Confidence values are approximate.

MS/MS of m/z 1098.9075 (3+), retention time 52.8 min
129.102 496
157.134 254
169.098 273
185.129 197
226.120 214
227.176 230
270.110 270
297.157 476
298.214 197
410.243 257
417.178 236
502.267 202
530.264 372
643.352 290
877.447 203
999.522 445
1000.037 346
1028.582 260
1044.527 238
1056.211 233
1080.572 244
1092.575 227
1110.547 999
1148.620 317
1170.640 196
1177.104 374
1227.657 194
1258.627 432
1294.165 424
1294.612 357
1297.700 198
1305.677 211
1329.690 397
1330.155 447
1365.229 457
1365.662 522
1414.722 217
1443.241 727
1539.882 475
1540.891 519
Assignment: GAPAIGVAAAYGMALAELNGEDMEKAYLELKK (high)
Molecular formula: C146H236N36O46S2; Theoretical neutral mass: 3293.6676 Da; Precursor mass error: +10.0 ppm; Intensity explained: 34%; Cleavages seen: 10 of 31; Protein match: Putative methylthioribose-1-phosphate isomerase (aIF-2B I, Q6LWT8); Location: 51-82; Organism: Methanococcus maripaludis; Neutral mass: 3293.701 Da
Fragment matches: 1177.104: y21^2 | 1258.627: y22^2 | 1294.165: y23^2 | 1329.690: y24^2 | 1414.722: y26^2 | 1443.241: y27^2 | 1056.211: y30^3 | 226.120: b3 | 297.157: b4 | 410.243: b5 | 999.522: b12 | 129.102: y1-H2O

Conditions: Species listed for the study: Nitratidesulfovibrio vulgaris str. Hildenborough and Methanococcus maripaludis S2. The study examines how membrane proteins change when the methanogenic archaeon Methanococcus maripaludis grows in syntrophic coculture with the bacterium Desulfovibrio vulgaris. Monocultures of each partner and cocultures were grown anaerobically in CCMA medium to stationary phase, in 5 biological replicates each, and analysed by label-free proteomics. The sample: treatment: monoculture; material: whole cells; medium: CCMA medium, anaerobic, 37 °C; time: stationary phase. Enzyme used for proteolysis: trypsin. MS2 spectra: HCD, acquired on Orbitrap Exploris 480.